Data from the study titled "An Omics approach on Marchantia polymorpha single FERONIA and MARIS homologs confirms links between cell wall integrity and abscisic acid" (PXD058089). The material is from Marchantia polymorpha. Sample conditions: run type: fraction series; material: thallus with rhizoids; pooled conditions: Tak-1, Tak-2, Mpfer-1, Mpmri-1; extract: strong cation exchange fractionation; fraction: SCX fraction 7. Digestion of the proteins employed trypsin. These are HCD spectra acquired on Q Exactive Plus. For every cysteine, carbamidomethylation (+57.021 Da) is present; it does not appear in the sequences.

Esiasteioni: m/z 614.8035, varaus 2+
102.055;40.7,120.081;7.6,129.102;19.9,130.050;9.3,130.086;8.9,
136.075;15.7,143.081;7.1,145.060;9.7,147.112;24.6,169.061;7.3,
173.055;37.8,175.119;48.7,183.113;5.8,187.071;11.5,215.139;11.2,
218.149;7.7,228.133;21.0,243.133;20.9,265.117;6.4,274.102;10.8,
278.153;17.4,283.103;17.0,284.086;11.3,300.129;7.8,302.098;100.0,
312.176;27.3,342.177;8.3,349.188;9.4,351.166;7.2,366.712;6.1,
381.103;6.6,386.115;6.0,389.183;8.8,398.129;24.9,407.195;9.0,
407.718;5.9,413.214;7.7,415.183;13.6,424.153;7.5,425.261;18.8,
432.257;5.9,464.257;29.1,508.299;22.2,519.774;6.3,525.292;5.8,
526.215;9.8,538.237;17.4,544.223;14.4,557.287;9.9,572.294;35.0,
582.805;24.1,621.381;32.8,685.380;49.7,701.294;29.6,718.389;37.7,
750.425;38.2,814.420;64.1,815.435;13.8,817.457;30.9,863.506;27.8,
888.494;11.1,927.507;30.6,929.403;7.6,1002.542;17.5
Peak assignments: 175.119 (y1); 312.176 (y2); 425.261 (y3); 572.294 (y4); 685.380 (y5); 814.420 (y6); 407.718 (y6^2+); 927.507 (y7); 464.257 (y7^2+); 557.287 (y9^2+); 173.055 (b2); 302.098 (b3); 415.183 (b4); 544.223 (b5); 508.299 (y4-64); 621.381 (y5-64); 750.425 (y6-64); 863.506 (y7-64); 432.257 (y7-64^2+); 519.774 (y8-18^2+); 525.292 (y9-64^2+); 284.086 (b3-18); 526.215 (b5-18); 145.060 (a2); 274.102 (a3); 582.805 (precursor-64^2+); 169.061 (internal GE-18); 187.071 (internal GE); 215.139 (internal EL-28); 243.133 (internal EL); 102.055 (imm E)
Putative peptide: DGELEIM[Oxidation]LHR (confidence 0.99)
Mods: oxidation on M7
Theoretical neutral mass: 1227.5918 Da
Precursor mass error: +0.5 ppm
Bond coverage: 9 of 9
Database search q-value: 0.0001
Measured neutral mass: 1227.592 Da
Residues whose order the peaks leave open: none